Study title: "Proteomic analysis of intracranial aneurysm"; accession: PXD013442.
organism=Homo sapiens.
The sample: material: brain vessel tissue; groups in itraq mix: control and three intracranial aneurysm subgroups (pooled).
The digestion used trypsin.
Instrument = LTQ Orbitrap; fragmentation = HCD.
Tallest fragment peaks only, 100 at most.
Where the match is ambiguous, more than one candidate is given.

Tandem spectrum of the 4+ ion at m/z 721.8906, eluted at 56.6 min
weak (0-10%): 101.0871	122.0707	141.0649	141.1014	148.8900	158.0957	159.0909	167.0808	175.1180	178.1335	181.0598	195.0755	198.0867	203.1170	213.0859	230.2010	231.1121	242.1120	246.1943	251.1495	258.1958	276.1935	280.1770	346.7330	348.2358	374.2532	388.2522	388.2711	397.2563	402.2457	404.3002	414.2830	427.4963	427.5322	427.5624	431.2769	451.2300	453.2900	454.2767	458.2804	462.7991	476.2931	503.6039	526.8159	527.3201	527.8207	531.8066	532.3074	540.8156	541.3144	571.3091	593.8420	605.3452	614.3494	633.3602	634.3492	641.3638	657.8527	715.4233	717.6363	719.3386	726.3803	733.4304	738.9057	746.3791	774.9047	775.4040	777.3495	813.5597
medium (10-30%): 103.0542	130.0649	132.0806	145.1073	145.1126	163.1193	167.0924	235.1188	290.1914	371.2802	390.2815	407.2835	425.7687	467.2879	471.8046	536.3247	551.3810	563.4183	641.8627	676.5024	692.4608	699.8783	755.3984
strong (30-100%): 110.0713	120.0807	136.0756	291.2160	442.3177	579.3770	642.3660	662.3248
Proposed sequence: (itraq4)-ILAHLTGTEFMQDPDEEHLK(itraq4)K(itraq4)
Estimated probability: 99%
Mass error: +5.8 ppm | Share of listed intensity explained: 59% | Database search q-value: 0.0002 | Protein: PDZ and LIM domain protein 7 (PDLIM7, Q9NR12) | Taxon: Homo sapiens | Precursor neutral mass: 2883.533 Da | Order taken from the database: M11-Q12
Fragment matches:
- y1, 291.2160
- y2, 563.4183
- y3, 676.5024
- y4, 813.5597
- y4++, 407.2835
- y5++, 471.8046
- y6++, 536.3247
- y7++, 593.8420
- y8++, 642.3660
- y9++, 699.8783
- b1, 258.1958
- b2, 371.2802
- b3, 442.3177
- b4, 579.3770
- b4++, 290.1914
- b5, 692.4608
- b5++, 346.7330
- b6++, 397.2563
- b7++, 425.7687
- b8++, 476.2931
- b9++, 540.8156
- b10++, 614.3494
- y5-H2O++, 462.7991
- y6-H2O++, 527.3201
- y8-H2O++, 633.3602
- y10-NH3++, 755.3984
- b6-H2O++, 388.2522
- b8-H2O++, 467.2879
- b9-H2O++, 531.8066
- b10-H2O++, 605.3452
- a1, 230.2010
- a4, 551.3810
- parent-NH3++++, 717.6363
- int. DP, 213.0859
- int. HL, 251.1495
- imm. H, 110.0713
- imm. F, 120.0807
- y6-H2O++ M+1, 527.8207